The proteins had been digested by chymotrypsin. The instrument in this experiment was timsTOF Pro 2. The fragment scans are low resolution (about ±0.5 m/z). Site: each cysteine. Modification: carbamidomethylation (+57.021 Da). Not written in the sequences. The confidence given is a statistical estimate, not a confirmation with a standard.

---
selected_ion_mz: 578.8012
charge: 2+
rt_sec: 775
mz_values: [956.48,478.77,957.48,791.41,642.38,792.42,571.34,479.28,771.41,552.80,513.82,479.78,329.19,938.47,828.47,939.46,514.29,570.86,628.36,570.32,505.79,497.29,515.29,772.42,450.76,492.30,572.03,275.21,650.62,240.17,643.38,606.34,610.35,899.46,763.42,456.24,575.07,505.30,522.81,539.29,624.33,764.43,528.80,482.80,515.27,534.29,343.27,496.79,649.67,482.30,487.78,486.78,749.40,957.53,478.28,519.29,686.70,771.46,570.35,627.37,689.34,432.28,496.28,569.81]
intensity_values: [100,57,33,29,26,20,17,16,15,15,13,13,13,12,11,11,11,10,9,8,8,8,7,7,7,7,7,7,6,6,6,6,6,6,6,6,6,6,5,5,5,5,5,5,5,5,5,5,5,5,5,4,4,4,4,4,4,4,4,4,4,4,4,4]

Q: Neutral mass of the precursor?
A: A neutral mass of 1155.588 Da follows from (m/z − 1.00728) × 2.

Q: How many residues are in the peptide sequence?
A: Residues: 10.

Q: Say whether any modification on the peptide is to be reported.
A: None.

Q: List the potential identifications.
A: TVGQEKKGYF
Chance of being right: 99%

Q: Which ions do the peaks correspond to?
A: 240.17 = b3-H2O+; 329.19 = y2+; 478.77 = y8++; 514.29 = y4+; 515.29 = b5+; 624.33 = y5-H2O+; 642.38 = y5+; 643.38 = b6+; 771.41 = y6+ or b7+; 828.47 = b8+; 899.46 = y7+; 938.47 = y8-H2O+; 956.48 = y8+; 957.48 = y8+ isotope